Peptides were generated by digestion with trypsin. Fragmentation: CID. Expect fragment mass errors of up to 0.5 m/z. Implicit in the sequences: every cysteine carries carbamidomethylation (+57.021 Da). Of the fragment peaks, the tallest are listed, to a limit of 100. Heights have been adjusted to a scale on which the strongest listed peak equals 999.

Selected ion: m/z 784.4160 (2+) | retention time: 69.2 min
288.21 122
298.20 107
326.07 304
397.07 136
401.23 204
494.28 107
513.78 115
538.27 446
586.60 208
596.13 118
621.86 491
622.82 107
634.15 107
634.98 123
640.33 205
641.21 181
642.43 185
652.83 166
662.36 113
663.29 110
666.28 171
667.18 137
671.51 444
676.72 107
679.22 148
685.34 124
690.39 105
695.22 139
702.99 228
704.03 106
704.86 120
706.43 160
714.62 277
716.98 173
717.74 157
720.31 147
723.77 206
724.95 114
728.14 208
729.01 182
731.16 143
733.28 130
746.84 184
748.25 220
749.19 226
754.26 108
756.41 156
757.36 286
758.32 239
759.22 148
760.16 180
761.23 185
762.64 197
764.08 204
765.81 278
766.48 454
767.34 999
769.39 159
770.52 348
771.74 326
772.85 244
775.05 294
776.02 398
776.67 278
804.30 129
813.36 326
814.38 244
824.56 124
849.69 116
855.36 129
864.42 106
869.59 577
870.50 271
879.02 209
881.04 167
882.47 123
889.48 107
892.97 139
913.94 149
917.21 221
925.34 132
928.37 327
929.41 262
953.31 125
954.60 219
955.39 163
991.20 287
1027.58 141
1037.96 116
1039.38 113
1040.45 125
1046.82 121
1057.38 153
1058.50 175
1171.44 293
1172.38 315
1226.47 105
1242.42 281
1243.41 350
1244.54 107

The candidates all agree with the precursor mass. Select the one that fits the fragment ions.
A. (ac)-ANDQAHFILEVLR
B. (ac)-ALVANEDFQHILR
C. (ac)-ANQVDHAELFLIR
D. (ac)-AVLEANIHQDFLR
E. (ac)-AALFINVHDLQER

Answer: B
Matching the b and y ions to the spectrum gives 6 for A, 17 for B, 4 for C, 8 for D and 3 for E.

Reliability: 99%
Peak annotations: y2 = 288.21 | y3 = 401.23 | y4 = 538.27 | y5 = 666.28 | y6 = 813.36 | y7 = 928.37 | y8 = 1057.38 | y9 = 1171.44 | y10 = 1242.42 | y10++ = 621.86 | y11++ = 671.51 | b3 = 326.07 | b4 = 397.07 | y8-H2O = 1039.38 | y8-NH3 = 1040.45